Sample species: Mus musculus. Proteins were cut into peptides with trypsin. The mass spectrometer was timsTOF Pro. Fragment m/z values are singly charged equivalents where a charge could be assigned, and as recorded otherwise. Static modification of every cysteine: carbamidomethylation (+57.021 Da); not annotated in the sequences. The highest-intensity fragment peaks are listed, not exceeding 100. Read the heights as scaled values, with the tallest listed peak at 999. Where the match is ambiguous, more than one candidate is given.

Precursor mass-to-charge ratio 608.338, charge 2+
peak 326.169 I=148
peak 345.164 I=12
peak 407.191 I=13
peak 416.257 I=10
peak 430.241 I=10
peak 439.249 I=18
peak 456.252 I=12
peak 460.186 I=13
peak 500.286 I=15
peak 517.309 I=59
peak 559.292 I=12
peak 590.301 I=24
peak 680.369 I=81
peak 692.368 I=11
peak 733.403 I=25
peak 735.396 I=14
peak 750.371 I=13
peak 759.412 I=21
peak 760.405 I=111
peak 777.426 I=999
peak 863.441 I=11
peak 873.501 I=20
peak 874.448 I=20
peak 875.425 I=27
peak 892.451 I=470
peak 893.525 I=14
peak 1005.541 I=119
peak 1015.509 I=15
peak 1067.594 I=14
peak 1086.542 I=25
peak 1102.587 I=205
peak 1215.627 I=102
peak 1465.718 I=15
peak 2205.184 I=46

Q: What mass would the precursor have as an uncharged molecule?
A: It is 1214.661 Da, since (m/z − 1.00728) × 2 gives that value.

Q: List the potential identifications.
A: IPLDPYTQLR [high]

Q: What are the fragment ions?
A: 777.43 y6, 892.45 y7, 1102.59 y9, 326.17 internal-PLD, 1005.54 y8, 760.41 y6-NH3, 680.37 y5, 517.31 y4, 875.43 y7-NH3, 759.41 y6-H2O, 874.45 y7-H2O, 439.25 b4, 500.29 y4-NH3, 416.26 y3